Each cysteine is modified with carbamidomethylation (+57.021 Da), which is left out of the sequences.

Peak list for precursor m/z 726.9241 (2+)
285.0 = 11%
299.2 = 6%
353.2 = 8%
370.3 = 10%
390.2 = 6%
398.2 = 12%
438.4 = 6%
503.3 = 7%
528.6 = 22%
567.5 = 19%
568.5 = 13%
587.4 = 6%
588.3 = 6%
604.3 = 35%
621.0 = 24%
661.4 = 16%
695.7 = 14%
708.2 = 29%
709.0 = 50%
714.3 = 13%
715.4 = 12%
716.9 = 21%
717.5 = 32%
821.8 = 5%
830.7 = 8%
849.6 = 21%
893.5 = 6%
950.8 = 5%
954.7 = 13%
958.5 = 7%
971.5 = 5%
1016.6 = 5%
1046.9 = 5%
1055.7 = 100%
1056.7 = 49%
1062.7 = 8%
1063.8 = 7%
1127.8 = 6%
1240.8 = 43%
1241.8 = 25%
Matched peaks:
| m/z | ion |
|---|---|
| 390.2 | y4 |
| 503.3 | y5 +I |
| 604.3 | y6 +T |
| 717.5 | y7 +I |
| 830.7 | y8 +L |
| 958.5 | y9 +Q |
| 1055.7 | y10 +P |
| 528.6 | y10^2 |
| 1240.8 | y13 +GGA |
| 621.0 | y13^2 |
| 398.2 | b5 |
| 849.6 | b9 |
| 950.8 | b10 +T |
| 587.4 | y6-17 |
| 1046.9 | b11-17 |
| 299.2 | a4 |
| 370.3 | a5 |
| 1056.7 | y10 M+1 |
| 1241.8 | y13 M+1 |
Likeliest peptide: VIGGAPQLITIGADK [almost certain]
Formula: C65H113N17O20; Calculated mass: 1451.8348 Da; Mass error: -0.8 ppm; Bond coverage: 8 of 14; Precursor neutral mass: 1451.834 Da; Order not fixed by the main ion series: V1-I2, G3-A5, G12-K15

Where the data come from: Organism: Populus tremula x Populus alba. Conditions of this sample: strain: INRA 717-1B4; material: leaf; extract: chitin bead affinity pull-down, SDS-PAGE gel slice in-gel tryptic digest. Digestion of the proteins employed trypsin. The data come from LTQ Orbitrap Velos. Low-resolution MS/MS; allow 0.5 m/z on fragment masses.